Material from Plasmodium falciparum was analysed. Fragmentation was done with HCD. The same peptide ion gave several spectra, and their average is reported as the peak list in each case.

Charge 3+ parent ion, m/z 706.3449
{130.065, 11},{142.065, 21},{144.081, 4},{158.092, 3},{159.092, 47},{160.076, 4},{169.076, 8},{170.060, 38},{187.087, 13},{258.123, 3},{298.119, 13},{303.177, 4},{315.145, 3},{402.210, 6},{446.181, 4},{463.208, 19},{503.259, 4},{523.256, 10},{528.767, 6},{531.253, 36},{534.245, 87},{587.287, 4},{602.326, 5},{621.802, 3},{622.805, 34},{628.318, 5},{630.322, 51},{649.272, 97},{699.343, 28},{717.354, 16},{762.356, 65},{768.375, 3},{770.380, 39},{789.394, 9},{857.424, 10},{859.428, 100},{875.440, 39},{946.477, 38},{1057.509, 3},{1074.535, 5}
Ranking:
1. [iTRAQ4plex]-E[Glu->pyro-Glu]QEVSAAW[Oxidation]QALLDAC[Carbamidomethyl]AGR, firm
PTMs: an iTRAQ 4-plex tag on the N-terminus, cyclisation to pyroglutamate on E1, oxidation on W8 and carbamidomethylation on C15 | Chemical formula: C87[13C]3H141N26[15N]O30S | Intensity explained: 55% | Bonds covered: 10 of 17 | Residues whose order the peaks leave open: E1-S5, A7-W8, A16-R18
Explained peaks:
649.27 → y_6
534.25 → y_5
762.36 → y_7
159.09 → imm. W
875.44 → y_8
770.38 → b_6
946.48 → y_9
699.34 → b_5
463.21 → y_4
857.42 → y_8-H2O
528.77 → y_10-H2O++
1074.54 → y_10
303.18 → y_3
446.18 → y_4-NH3
1057.51 → y_10-NH3
158.09 → y_1-NH3